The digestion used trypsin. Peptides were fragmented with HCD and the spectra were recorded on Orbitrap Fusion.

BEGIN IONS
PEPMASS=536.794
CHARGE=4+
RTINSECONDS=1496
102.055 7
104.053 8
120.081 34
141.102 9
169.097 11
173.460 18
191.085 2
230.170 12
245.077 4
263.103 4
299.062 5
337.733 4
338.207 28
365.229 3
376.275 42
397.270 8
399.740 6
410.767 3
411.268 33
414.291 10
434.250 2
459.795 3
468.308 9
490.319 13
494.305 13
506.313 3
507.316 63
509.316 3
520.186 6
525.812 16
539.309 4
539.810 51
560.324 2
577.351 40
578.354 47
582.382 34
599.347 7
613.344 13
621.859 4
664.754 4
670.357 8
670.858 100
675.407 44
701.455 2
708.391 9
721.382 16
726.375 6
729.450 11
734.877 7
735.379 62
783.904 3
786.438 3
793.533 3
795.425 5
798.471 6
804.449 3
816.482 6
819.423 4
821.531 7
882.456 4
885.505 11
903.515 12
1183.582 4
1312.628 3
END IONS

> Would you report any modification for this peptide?
Yes - a TMT 6/10/11-plex tag on the N-terminus, a TMT 6/10/11-plex tag on K1, carbamidomethylation on C5 and a TMT 6/10/11-plex tag on K12.

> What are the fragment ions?
102.055 imm E, 104.053 imm M, 120.081 imm F, 141.102 int(PA-CO), 169.097 int(PA), 230.170 intact tag, 245.077 int(DE), 263.103 int(FD), 337.733 b2++, 338.207 y4++, 376.275 y1+, 411.268 b3++, 459.795 b4++, 507.316 y2+, 520.186 int(PC(cam)FD), 539.810 b5++, 578.354 y3+, 613.344 b6++, 670.858 b7++, 675.407 y4+, 726.375 b8-H2O++, 735.379 b8++, 783.904 b9++, 786.438 y5-H2O+, 793.533 a3+, 804.449 y5+, 819.423 b10++, 821.531 b3+

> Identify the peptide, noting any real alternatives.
{"(tmt)-K(tmt)SFPC(cam)FDEPAMK(tmt)": "confident"}